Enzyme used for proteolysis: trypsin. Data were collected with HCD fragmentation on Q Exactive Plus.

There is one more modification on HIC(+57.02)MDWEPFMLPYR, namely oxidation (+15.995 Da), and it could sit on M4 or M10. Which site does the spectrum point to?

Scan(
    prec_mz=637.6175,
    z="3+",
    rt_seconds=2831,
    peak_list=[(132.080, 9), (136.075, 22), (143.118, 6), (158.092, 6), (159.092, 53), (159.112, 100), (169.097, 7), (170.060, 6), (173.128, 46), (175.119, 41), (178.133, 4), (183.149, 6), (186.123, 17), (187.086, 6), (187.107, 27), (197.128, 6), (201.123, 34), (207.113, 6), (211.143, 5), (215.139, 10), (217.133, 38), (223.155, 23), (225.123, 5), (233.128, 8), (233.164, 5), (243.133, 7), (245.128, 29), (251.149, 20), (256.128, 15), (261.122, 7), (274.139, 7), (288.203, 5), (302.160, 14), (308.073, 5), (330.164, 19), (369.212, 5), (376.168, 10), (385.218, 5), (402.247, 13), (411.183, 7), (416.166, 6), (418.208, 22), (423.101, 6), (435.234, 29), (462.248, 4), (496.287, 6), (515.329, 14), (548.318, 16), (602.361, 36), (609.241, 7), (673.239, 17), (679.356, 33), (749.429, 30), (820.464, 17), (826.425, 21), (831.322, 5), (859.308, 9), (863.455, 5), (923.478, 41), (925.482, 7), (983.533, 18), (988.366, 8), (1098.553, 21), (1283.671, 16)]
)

The fragment evidence, y5 at 679.356, y6 at 826.425 and y7 at 923.478, agrees with M4 but not with M10. The site of modification is M4; the peptide is HIC(+57.02)M(+15.99)DWEPFMLPYR.

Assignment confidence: very high, 99%
Explained peaks: 159.092 -> imm. W, 923.478 -> y7, 175.119 -> y1, 679.356 -> y5, 435.234 -> y3, 223.155 -> a2, 418.208 -> y3-NH3, 136.075 -> imm. Y, 826.425 -> y6, 251.149 -> b2, 673.239 -> b5, 548.318 -> y4, 376.168 -> internal PFM, 988.366 -> b7, 609.241 -> b5-CH4SO, 411.183 -> b3, 423.101 -> internal C(+57.02)M(+15.99)D, 158.092 -> y1-NH3, 462.248 -> y7++